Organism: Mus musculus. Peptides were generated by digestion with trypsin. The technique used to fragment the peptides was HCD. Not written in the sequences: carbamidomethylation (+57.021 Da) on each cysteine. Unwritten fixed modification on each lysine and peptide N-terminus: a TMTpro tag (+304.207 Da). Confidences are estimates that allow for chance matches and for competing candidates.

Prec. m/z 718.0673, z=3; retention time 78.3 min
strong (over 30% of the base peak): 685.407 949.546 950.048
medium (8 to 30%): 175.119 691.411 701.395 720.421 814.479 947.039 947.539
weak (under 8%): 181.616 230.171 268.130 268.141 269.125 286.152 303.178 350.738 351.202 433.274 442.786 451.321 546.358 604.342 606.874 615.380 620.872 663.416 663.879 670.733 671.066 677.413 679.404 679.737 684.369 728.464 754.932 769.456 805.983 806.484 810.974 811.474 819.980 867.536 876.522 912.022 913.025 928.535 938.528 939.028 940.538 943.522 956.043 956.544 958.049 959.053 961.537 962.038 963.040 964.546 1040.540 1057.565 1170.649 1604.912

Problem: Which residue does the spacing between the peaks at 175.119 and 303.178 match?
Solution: Delta = 128.059; match: glutamine (Q) (residue mass 128.059).

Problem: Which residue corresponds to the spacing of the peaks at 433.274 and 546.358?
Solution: The match is leucine or isoleucine (L/I): gap 113.084, residue mass 113.084.

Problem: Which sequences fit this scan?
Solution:
  QLS(+79.97)LRLNELPSTLQR [99%]

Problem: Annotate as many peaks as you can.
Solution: y1 at 175.12; y2-NH3 at 286.15; y2 at 303.18; y6^2 at 351.20; b1 at 433.27; b5-H3PO4^2 at 442.79; b2 at 546.36; y5 at 604.34; b3-H3PO4 at 615.38; b8-H3PO4^2 at 620.87; y11^2 at 663.88; b9-H3PO4^2 at 677.41; y6-NH3 at 684.37; prec-H3PO4^3 at 685.41; y6 at 701.40; y12^2 at 720.42; b4-H3PO4 at 728.46; y13-H3PO4^2 at 754.93; b11-H3PO4^2 at 769.46; y14-H3PO4^2 at 811.47; y7 at 814.48; b12-H3PO4^2 at 819.98; b13-H3PO4^2 at 876.52; y8 at 943.52; y9-NH3 at 1040.54; y9 at 1057.57; y10 at 1170.65